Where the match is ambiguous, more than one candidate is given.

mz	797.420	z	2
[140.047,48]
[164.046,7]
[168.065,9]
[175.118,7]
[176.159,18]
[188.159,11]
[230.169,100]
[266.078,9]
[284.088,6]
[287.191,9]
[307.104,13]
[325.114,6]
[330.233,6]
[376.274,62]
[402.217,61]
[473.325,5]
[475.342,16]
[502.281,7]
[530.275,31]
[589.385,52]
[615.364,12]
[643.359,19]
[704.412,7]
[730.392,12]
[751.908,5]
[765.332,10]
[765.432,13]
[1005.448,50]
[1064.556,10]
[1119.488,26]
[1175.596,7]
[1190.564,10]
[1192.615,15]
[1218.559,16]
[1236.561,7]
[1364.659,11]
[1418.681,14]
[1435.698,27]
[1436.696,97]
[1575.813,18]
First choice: (tmt)-GDQLSC(cam)DNVK(tmt)
P(correct): 0.99
Mods: a TMT 6/10/11-plex tag on the N-terminus, carbamidomethylation on C6 and a TMT 6/10/11-plex tag on K10; Monoisotopic mass: 1592.8234 Da; Share of listed intensity explained: 60%; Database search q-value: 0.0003; Protein: Integrin alpha-2 domain-containing protein (NEMVEDRAFT_v1g196726, A7RG71); Location: 879-888; Order taken from the database: none
Identified fragments:
  230.169 whole tag
  287.191 b1
  376.274 y1
  402.217 b2
  475.342 y2
  502.281 a3
  530.275 b3
  589.385 y3
  615.364 a4
  643.359 b4
  704.412 y4
  730.392 b5
  1005.448 b7
  1064.556 y7
  1119.488 b8
  1175.596 y8-NH3
  1190.564 a9
  1192.615 y8
  1218.559 b9

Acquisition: The origin of the sample is Nematostella vectensis. Proteolytic enzyme: trypsin. The measurements were made on Q Exactive.